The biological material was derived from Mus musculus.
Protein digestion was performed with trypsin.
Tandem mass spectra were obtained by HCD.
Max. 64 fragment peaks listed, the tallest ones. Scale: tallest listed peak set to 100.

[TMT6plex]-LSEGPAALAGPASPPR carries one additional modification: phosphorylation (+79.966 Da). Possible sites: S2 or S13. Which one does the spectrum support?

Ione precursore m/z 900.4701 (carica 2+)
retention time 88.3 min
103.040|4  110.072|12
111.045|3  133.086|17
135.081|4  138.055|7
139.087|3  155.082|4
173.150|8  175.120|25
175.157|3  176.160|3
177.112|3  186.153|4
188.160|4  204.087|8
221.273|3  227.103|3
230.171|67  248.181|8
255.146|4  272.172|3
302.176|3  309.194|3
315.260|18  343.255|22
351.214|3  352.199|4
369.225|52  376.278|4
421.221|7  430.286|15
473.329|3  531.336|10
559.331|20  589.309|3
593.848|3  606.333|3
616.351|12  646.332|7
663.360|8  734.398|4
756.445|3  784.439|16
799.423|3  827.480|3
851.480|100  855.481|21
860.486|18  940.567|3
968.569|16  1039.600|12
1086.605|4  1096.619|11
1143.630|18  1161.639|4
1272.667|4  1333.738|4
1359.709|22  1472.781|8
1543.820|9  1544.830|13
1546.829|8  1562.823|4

b3 at 559.331, b6 at 784.439 and b7 at 855.481 can be matched with the modification on S13, but not with it on S2. The modified site is S13, giving [TMT6plex]-LSEGPAALAGPAS[Phospho]PPR.

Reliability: 99%
Peak annotations:
175.120 y1
272.172 y2
369.225 y3
343.255 b1
430.286 b2
559.331 b3
616.351 b4
784.439 b6
855.481 b7
968.569 b8
1039.600 b9
1096.619 b10
255.146 y2-NH3
351.214 y3-H2O
352.199 y3-NH3
606.333 y6-H3PO4
663.360 y7-H3PO4
734.398 y8-H3PO4
1086.605 y12-H3PO4
1143.630 y13-H3PO4
1272.667 y14-H3PO4
1359.709 y15-H3PO4
1333.738 b13-H3PO4
315.260 a1
531.336 a3
756.445 a6
827.480 a7
940.567 a8
851.480 precursor-H3PO4^2
155.082 internal-GP
230.171 whole tag